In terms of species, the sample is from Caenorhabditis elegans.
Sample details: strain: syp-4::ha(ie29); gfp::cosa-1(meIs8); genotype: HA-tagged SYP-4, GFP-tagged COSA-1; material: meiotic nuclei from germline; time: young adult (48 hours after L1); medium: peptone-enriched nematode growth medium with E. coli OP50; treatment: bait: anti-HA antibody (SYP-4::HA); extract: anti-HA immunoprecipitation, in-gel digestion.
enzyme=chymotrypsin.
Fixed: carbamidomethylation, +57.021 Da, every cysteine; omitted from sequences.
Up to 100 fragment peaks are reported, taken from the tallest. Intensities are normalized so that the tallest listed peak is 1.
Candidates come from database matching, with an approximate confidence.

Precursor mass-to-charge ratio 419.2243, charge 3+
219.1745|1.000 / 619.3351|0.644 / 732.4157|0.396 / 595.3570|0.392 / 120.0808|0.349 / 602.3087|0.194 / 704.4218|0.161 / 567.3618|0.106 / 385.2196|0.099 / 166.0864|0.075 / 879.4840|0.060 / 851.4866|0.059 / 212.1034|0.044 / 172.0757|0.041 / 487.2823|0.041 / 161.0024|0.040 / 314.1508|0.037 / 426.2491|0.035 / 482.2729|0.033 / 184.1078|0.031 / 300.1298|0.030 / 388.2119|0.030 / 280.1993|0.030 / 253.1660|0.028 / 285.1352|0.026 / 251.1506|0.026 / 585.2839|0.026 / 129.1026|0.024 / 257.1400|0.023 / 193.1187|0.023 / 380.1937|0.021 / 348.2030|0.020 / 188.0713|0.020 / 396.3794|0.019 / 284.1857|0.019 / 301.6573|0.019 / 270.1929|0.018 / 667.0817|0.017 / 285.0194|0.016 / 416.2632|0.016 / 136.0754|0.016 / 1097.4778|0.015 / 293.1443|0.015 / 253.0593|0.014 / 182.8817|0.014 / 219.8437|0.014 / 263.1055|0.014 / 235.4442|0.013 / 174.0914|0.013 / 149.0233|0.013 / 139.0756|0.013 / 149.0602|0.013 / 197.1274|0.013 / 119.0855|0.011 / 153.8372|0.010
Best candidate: IRDPIHFPNF (0.99)
Chemical formula: C60H86N16O14 | Calculated monoisotopic mass: 1254.6509 Da | Precursor mass error: +0.1 ppm | Explained intensity: 41% | Cleavages seen: 7 of 9 | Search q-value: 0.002 | Neutral mass: 1254.651 Da | Order not fixed by the main ion series: I1-R2, P8-N9
Fragment annotation:
- y1, 166.0864
- b2, 270.1929
- b3, 385.2196
- b4, 482.2729
- b5, 595.3570
- b6, 732.4157
- b7, 879.4840
- y2-NH3, 263.1055
- b2-NH3, 253.1660
- b3-H2O²⁺, 184.1078
- a5, 567.3618
- a6, 704.4218
- a7, 851.4866
- internal PIH, 348.2030
- imm(F), 120.0808